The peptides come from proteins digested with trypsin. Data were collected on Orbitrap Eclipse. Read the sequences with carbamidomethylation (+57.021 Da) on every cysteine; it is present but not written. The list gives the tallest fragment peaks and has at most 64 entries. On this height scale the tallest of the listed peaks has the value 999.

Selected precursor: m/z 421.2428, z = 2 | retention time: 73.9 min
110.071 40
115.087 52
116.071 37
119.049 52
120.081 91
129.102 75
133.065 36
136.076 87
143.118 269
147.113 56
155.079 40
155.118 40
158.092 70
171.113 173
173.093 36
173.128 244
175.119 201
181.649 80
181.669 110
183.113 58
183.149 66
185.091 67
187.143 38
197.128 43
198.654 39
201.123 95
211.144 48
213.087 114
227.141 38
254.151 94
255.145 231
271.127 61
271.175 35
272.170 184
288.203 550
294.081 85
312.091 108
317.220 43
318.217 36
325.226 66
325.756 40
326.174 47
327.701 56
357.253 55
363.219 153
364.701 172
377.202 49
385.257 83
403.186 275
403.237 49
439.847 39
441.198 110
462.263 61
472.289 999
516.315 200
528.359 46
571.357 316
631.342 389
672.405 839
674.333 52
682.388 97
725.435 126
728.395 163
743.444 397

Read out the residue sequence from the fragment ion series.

Taking the precursor at m/z 421.2428 with its charge of 2+, we get a neutral mass of 840.471 Da.

Reading the y ions from the C-terminus, with water plus a proton (19.018) as the start:
y1 175.119: +156.101 = R
y2 288.203: +113.084 = L/I
y4 516.315: +228.112 = possibly D + L/I, or E + V, or M + P (order not shown)
y5 631.342: +115.027 = D
y6 728.395: +97.053 = P
MH+ exceeds the last y ion by 113.08, corresponding to L/I

b fragments, read from the N-terminus, starting with one proton (1.007):
b2 211.144: +210.137 = possibly L/I + P (order not shown)
b3 326.174: +115.030 = D

These steps get as far as LPD[gap 228.112]LR, leaving the gaps open. I and L are not distinguished.

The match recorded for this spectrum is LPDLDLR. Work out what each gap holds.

LD accounts for the 228.112 gap (calc. 228.111).
Its calculated mass is 840.471 Da, and the precursor gives 840.471.

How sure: confident, 99%
Identified fragments:
mz,ion
288.203,y2
631.342,y5
175.119,y1
516.315,y4
364.701,y6(2+)
728.395,y6
441.198,int PDLD
158.092,y1-NH3
183.149,a2
211.144,b2
326.174,b3
271.175,y2-NH3
Another precursor seems to contribute: VATVSLPR (2+, m/z 421.76): b2 171.113, y2 272.170, y3 385.257, y4 472.289, y5 571.357, y6 672.405, y7 743.444